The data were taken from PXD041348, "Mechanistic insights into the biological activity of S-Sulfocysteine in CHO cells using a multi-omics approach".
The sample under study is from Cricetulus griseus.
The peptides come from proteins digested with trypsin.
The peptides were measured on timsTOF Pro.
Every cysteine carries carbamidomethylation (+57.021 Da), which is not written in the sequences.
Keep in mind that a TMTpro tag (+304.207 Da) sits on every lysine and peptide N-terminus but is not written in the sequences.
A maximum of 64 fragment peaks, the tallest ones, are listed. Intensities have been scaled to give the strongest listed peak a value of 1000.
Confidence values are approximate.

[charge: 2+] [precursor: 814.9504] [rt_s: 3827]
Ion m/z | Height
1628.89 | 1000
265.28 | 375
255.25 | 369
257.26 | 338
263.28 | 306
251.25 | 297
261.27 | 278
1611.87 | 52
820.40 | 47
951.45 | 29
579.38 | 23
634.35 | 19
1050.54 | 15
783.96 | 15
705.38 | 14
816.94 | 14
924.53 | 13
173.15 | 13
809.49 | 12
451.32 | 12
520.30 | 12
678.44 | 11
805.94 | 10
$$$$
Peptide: SQNADMVQK, strong
Modified residues: only the fixed ones | Chemical formula: C56[13C]14H119N15[15N]4O22S | Theoretical neutral mass: 1627.8849 Da | Precursor error: +0.8 ppm | Matched intensity: 36% | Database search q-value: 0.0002 | Taxon: Cricetulus griseus | Residues the ladder does not order: S1-Q2
Annotation: 451.32 y1 | 579.38 y2 | 678.44 y3 | 809.49 y4 | 924.53 y5 | 520.30 b2 | 634.35 b3 | 705.38 b4 | 951.45 b6 | 1050.54 b7 | 805.94 parent-H2O(2+) | 1628.89 parent